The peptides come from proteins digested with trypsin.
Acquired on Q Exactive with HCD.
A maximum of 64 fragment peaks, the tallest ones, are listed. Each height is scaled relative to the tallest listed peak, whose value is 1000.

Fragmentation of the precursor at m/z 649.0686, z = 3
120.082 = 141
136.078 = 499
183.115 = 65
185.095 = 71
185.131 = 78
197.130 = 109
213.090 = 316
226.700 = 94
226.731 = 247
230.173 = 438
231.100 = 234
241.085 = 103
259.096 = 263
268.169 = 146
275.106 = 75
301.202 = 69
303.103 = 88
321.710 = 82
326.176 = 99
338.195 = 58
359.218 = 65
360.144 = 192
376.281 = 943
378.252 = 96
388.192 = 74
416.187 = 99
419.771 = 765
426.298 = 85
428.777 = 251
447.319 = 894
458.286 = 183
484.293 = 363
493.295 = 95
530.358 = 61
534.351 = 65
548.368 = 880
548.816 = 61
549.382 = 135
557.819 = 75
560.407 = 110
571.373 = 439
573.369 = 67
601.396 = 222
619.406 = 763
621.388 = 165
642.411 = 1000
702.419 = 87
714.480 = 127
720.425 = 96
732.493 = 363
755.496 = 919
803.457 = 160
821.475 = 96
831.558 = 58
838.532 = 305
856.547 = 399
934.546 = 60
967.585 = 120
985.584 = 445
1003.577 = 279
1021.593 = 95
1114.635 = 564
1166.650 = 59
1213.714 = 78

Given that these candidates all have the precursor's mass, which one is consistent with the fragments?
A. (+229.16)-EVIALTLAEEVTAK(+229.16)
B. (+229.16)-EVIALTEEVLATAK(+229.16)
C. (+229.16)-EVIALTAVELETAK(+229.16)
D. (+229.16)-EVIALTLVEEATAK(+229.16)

B, that is, (+229.16)-EVIALTEEVLATAK(+229.16).

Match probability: 99%
Annotated peaks:
185.131: int IA
213.090: int TE-H2O
230.173: intact tag
231.100: int TE
241.085: int EE-H2O
259.096: int EE
301.202: y4-H2O²⁺
359.218: b1
360.144: int TEE
376.281: y1
447.319: y2
458.286: b2
530.358: y3-H2O
548.368: y3
571.373: b3
601.396: y4-H2O
619.406: y4
642.411: b4
714.480: y5-H2O
732.493: y5
755.496: b5
831.558: y6
838.532: b6-H2O
856.547: b6
967.585: b7-H2O
985.584: b7
1114.635: b8
1213.714: b9